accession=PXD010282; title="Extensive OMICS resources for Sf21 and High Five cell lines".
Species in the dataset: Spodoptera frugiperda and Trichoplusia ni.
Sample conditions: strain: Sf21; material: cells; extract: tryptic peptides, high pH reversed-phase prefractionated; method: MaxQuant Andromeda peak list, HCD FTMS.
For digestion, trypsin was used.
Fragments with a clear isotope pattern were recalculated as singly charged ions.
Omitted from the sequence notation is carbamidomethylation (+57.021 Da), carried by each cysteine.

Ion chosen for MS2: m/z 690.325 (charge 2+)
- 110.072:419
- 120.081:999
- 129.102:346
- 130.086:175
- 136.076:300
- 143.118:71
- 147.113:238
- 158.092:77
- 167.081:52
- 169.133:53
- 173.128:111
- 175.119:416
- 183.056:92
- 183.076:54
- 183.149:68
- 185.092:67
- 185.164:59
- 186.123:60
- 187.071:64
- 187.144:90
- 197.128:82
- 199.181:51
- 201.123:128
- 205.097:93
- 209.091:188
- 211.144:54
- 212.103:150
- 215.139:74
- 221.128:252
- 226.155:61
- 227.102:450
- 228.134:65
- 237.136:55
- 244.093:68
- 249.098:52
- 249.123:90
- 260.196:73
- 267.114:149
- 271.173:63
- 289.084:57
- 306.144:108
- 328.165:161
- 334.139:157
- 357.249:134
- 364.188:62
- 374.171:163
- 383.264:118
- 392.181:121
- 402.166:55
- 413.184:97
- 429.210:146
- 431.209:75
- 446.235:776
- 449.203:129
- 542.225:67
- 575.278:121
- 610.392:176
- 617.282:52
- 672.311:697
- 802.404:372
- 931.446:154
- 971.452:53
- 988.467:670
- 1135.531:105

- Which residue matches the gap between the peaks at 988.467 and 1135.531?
  The gap is 147.064, which matches phenylalanine (F), residue mass 147.068.

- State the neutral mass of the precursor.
  1378.635 Da, from (m/z − 1.00728) × 2.

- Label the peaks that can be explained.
  immonium F: 120.081
y1-NH3: 158.092
internal PS-H2O: 167.081
y1: 175.119
internal PS: 185.092
internal GE: 187.071
internal FG: 205.097
internal TF-CO: 221.128
b2-H2O: 227.102
internal IN: 228.134
internal NE: 244.093
internal TF: 249.123
internal TFG: 306.144
internal FGE: 334.139
a3: 364.188
b3-H2O: 374.171
b3: 392.181
y4-NH3: 429.210
y4: 446.235
b4: 449.203
y5: 575.278
y7: 802.404
y8: 931.446
y9: 988.467
y10: 1135.531

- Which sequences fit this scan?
  (+42.01)-TTFGEINEPSSR [99%]

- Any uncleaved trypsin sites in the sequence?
  None present.

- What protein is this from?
  Proteasome assembly chaperone 1 (SFRICE_001663, A0A2H1VHJ9, Spodoptera frugiperda), residues 2 to 13 (not unique: other genes encoding it, 1).